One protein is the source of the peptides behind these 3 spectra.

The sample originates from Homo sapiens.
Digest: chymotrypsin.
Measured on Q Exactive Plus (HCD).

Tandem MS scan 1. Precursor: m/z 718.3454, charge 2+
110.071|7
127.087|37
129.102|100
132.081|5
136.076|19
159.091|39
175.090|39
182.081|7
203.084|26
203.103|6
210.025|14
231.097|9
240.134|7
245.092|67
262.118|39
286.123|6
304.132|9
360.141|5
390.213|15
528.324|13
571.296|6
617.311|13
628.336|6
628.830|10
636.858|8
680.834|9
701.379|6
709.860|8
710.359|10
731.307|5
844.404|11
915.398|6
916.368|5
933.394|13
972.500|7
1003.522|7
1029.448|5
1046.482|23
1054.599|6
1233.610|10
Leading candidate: AMTEEEKNIKWG [0.99]
Peak assignments:
110.071|7 ?
127.087|37 ?
129.102|100 ?
132.081|5 ?
136.076|19 ?
159.091|39 immonium W
175.090|39 a2
182.081|7 ?
203.084|26 b2
203.103|6 internal-TE-CO
210.025|14 ?
231.097|9 internal-TE
240.134|7 ?
245.092|67 ?
262.118|39 y2
286.123|6 b3-H2O
304.132|9 b3
360.141|5 internal-TEE
390.213|15 y3
528.324|13 ?
571.296|6 ?
617.311|13 y10 2+
628.336|6 ?
628.830|10 ?
636.858|8 ?
680.834|9 b11 2+
701.379|6 ?
709.860|8 ?
710.359|10 ?
731.307|5 ?
844.404|11 ?
915.398|6 ?
916.368|5 b8-NH3
933.394|13 b8
972.500|7 ?
1003.522|7 y8
1029.448|5 b9-NH3
1046.482|23 b9
1054.599|6 ?
1233.610|10 y10

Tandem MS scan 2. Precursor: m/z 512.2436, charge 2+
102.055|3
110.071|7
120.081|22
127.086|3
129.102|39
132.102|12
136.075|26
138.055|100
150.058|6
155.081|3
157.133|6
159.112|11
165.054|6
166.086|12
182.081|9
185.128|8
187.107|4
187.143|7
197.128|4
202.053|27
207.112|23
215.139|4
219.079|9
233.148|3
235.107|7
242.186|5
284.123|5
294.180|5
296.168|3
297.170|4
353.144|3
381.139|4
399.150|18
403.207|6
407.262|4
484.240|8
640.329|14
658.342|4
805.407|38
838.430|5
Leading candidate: AM(ox)PGEDLKF [0.99]
Peak assignments:
102.055|3 immonium E
110.071|7 ?
120.081|22 immonium F
127.086|3 ?
129.102|39 ?
132.102|12 ?
136.075|26 ?
138.055|100 ?
150.058|6 ?
155.081|3 b2-CH4SO
157.133|6 ?
159.112|11 ?
165.054|6 ?
166.086|12 y1
182.081|9 ?
185.128|8 ?
187.107|4 ?
187.143|7 ?
197.128|4 ?
202.053|27 ?
207.112|23 ?
215.139|4 ?
219.079|9 b2
233.148|3 ?
235.107|7 ?
242.186|5 ?
284.123|5 ?
294.180|5 y2
296.168|3 ?
297.170|4 ?
353.144|3 ?
381.139|4 ?
399.150|18 ?
403.207|6 y7 2+
407.262|4 y3
484.240|8 ?
640.329|14 ?
658.342|4 ?
805.407|38 y7
838.430|5 ?

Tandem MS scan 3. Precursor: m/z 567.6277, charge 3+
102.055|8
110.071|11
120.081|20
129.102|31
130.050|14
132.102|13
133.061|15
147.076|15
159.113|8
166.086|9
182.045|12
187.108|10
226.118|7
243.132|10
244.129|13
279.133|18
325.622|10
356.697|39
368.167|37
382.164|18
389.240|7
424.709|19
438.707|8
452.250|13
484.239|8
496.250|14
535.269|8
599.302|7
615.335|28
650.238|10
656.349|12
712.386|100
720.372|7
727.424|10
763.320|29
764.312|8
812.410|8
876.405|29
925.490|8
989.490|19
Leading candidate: DM(ox)AC(cam)RIILPPEKEL [0.99]
Peak assignments:
102.055|8 immonium E
110.071|11 ?
120.081|20 ?
129.102|31 ?
130.050|14 ?
132.102|13 y1
133.061|15 ?
147.076|15 ?
159.113|8 ?
166.086|9 ?
182.045|12 ?
187.108|10 ?
226.118|7 ?
243.132|10 y2-H2O
244.129|13 ?
279.133|18 ?
325.622|10 b5 2+
356.697|39 y6 2+
368.167|37 ?
382.164|18 b6 2+
389.240|7 y3
424.709|19 ?
438.707|8 b7 2+
452.250|13 internal-PPEK
484.239|8 internal-PEKE
496.250|14 ?
535.269|8 ?
599.302|7 ?
615.335|28 y5
650.238|10 b5
656.349|12 ?
712.386|100 y6
720.372|7 ?
727.424|10 ?
763.320|29 b6
764.312|8 ?
812.410|8 b7-CH4SO
876.405|29 b7
925.490|8 b8-CH4SO
989.490|19 b8

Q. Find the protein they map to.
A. Elongation factor Tu, mitochondrial (TUFM, P49411).

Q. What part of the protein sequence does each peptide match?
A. DMACRIILPPEKEL (387-400), AMPGEDLKF (401-409), AMTEEEKNIKWG (444-455).

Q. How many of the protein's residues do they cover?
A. Residues covered: 35; residues in the protein: 455; coverage: 8%.